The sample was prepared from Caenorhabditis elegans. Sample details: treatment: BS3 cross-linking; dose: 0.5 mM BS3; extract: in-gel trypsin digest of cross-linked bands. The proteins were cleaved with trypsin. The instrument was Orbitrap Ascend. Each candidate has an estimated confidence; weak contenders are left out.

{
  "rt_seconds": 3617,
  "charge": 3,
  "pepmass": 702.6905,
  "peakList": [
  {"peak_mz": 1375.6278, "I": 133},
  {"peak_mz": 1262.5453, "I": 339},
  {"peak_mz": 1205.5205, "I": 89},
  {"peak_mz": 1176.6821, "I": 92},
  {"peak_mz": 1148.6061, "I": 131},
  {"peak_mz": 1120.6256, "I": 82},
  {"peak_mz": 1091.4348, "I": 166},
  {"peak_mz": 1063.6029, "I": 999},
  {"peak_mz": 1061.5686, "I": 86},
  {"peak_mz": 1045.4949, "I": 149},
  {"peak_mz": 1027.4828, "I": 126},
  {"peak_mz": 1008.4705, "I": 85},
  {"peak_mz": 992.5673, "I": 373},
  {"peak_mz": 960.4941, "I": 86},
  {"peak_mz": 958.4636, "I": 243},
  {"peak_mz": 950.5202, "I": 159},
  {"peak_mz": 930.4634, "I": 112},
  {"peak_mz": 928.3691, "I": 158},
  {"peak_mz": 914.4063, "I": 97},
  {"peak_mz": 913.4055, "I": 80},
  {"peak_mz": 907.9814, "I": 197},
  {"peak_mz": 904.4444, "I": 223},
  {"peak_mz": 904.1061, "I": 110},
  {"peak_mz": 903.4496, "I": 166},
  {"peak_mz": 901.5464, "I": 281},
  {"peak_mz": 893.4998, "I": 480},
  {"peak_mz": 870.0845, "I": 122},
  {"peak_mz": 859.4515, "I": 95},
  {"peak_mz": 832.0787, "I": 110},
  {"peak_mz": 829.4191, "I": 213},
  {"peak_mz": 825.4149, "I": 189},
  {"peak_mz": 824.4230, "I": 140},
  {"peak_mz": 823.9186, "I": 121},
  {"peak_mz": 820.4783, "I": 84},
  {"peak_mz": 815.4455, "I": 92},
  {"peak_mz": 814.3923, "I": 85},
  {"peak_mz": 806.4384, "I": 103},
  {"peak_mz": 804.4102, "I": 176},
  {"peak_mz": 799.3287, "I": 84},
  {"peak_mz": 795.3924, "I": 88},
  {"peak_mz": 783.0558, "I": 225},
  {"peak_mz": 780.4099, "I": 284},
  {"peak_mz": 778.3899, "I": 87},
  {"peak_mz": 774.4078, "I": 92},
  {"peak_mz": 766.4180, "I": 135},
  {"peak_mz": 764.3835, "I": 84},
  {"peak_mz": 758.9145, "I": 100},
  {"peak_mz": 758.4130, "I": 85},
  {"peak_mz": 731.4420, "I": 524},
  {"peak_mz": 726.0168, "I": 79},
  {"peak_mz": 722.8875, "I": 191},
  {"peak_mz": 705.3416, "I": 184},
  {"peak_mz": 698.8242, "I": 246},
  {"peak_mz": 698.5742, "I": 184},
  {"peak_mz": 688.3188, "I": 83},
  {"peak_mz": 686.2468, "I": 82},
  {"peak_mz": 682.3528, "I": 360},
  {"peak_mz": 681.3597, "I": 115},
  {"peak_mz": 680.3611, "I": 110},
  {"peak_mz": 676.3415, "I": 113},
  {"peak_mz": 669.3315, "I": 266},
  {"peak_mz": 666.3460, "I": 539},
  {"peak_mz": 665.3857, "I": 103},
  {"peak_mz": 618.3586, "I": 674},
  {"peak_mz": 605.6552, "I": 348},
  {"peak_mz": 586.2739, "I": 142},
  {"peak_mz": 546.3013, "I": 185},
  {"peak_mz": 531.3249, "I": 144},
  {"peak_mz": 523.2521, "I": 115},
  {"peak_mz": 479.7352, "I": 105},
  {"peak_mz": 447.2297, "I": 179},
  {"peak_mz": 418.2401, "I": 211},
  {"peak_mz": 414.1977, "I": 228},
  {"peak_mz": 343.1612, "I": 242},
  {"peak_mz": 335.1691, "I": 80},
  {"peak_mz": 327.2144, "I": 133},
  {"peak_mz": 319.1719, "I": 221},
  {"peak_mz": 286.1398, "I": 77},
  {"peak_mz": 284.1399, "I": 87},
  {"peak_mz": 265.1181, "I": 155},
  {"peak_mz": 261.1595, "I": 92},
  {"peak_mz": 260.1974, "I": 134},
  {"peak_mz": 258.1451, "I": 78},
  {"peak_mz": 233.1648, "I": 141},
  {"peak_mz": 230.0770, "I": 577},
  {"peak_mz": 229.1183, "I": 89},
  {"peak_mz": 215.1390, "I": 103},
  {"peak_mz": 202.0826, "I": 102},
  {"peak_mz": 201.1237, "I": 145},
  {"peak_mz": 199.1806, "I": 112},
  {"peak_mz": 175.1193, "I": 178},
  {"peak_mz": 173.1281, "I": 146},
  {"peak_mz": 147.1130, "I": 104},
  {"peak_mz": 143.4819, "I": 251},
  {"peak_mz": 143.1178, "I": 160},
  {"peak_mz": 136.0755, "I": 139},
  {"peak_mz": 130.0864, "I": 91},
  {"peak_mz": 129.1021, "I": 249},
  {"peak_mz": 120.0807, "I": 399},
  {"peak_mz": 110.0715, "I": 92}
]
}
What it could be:
1. [Carbamidomethyl]-RIPEEFESC[Carbamidomethyl]GLLSIVGSR (prob. 25%)
2. RIPE[Carbamidomethyl]EFESC[Carbamidomethyl]GLLSIVGSR (prob. 10%)
3. RIPEE[Carbamidomethyl]FESC[Carbamidomethyl]GLLSIVGSR (prob. 10%)
Observed mass: 2105.050 Da
Fragment ions (first sequence): 120.0807 immonium F, 175.1193 y(1), 319.1719 y(3), 327.2144 b(2), 418.2401 y(4), 479.7352 b(7) 2+, 523.2521 b(8) 2+, 531.3249 y(5), 618.3586 y(6), 682.3528 b(5), 688.3188 b(11) 2+, 731.4420 y(7), 829.4191 b(6), 901.5464 y(9), 930.4634 a(7), 958.4636 b(7), 1027.4828 b(8)-H2O, 1045.4949 b(8), 1061.5686 y(10), 1148.6061 y(11), 1205.5205 b(9), 1262.5453 b(10), 1375.6278 b(11)